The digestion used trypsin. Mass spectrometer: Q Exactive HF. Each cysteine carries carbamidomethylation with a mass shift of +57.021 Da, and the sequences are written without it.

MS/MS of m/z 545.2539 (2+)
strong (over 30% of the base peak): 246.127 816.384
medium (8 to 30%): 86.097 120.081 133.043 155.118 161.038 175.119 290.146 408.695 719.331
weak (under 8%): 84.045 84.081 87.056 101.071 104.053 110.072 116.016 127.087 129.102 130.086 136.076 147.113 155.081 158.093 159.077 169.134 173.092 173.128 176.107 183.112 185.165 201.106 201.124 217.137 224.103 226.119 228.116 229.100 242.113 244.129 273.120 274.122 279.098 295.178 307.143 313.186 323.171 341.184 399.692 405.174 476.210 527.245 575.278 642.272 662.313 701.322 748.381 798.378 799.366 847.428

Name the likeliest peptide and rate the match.
CIPGSVADDR [99%]

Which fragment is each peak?
175.119 = y1; 290.146 = y2; 405.174 = y3; 476.210 = y4; 575.278 = y5; 662.313 = y6; 719.331 = y7; 816.384 = y8; 408.695 = y8^2+; 274.122 = b2; 158.093 = y1-17; 273.120 = y2-17; 701.322 = y7-18; 798.378 = y8-18; 399.692 = y8-18^2+; 133.043 = a1; 246.127 = a2; 127.087 = internal PG-28; 155.081 = internal PG; 224.103 = internal PGS-18; 226.119 = internal GSV-18; 242.113 = internal PGS; 244.129 = internal GSV; 341.184 = internal PGSV; 527.245 = internal PGSVAD; 86.097 = immonium L/I

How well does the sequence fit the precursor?
That is an error of +1.1 ppm, since the calculated m/z is 545.2533.